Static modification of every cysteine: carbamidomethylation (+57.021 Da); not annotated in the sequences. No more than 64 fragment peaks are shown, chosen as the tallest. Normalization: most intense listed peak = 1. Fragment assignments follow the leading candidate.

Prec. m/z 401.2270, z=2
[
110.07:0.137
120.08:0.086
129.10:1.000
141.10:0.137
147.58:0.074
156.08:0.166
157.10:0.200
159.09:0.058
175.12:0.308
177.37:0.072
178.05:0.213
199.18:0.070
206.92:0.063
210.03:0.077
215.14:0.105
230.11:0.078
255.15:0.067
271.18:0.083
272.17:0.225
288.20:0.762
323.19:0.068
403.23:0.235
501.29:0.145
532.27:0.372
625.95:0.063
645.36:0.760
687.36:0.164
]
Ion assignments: 175.12 y1 | 288.20 y2 | 403.23 y3 | 532.27 y4 | 645.36 y5 | 323.19 y5++ | 157.10 b2 | 271.18 y2-NH3 | 129.10 a2
Best hit: GVLEDIR
Match confidence: confident
Modified residues: none
Elemental formula: C34H60N10O12
Monoisotopic mass: 800.4392 Da
Bonds covered: 5 of 6
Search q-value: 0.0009
Protein: Regulator of nonsense transcripts 2 (UPF2, Q9HAU5)
Location: 848-854
Taxon: Homo sapiens
Termini: one end was not made by the enzyme
Stretches of unproven order: G1-V2

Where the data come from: Biological source: Homo sapiens. The sample: strain: HEK293T; material: cell lysate immunoprecipitate; genotype: overexpression of tagged ZMYND8, ubiquitin and SPOP. Enzymatic digestion was performed using trypsin. Spectra from LTQ Orbitrap Elite. Fragment peaks have been charge-reduced to 1+ wherever their charge could be determined.